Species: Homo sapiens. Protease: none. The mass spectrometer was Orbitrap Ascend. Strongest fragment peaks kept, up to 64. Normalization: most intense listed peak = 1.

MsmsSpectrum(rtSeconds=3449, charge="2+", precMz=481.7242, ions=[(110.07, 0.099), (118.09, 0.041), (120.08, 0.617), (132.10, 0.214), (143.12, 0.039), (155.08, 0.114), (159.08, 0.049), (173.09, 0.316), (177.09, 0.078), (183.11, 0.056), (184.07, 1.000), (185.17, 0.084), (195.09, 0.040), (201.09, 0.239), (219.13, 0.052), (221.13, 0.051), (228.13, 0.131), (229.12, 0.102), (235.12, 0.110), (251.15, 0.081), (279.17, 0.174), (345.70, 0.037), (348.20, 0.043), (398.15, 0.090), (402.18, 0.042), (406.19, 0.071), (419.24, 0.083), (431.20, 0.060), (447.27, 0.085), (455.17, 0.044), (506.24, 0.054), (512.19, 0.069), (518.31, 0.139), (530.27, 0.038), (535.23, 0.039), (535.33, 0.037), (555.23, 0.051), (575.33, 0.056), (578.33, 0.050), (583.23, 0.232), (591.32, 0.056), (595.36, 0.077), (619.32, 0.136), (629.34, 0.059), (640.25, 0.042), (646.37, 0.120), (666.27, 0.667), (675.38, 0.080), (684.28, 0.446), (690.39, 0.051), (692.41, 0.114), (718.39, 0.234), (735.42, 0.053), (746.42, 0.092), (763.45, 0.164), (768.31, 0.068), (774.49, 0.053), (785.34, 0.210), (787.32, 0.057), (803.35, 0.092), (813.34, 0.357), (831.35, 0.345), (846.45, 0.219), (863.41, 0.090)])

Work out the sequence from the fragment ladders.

From precursor m/z 481.7242 and charge 2+, the neutral mass comes to 961.434 Da.

b ladder, starting at 1.007 for a proton, read from the N-terminus:
b ion 398.15: +397.14 = an unassigned stretch
b ion 455.17: +57.02 = G
b ion 512.19: +57.02 = G
b ion 583.23: +71.04 = A
b ion 684.28: +101.05 = T
b ion 831.35: +147.07 = F
Remaining mass between the last b ion and MH+ - H2O: 113.08 = L/I

Partial sequence: [gap 397.14]GGATFL. Mass does not tell L from I, so L stands for either.

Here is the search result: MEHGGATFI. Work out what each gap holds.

MEH weighs 397.142, for the gap of 397.14.
The whole peptide comes to 961.433 Da, against 961.434 measured.

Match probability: 99%
Ions assigned: 666.27 [b7-H2O]; 120.08 [imm. F]; 684.28 [b7]; 813.34 [b8-H2O]; 831.35 [b8]; 583.23 [b6]; 132.10 [y1]; 279.17 [y2]; 110.07 [imm. H]; 803.35 [a8]; 398.15 [b3]; 512.19 [b5]; 555.23 [a6]; 455.17 [b4]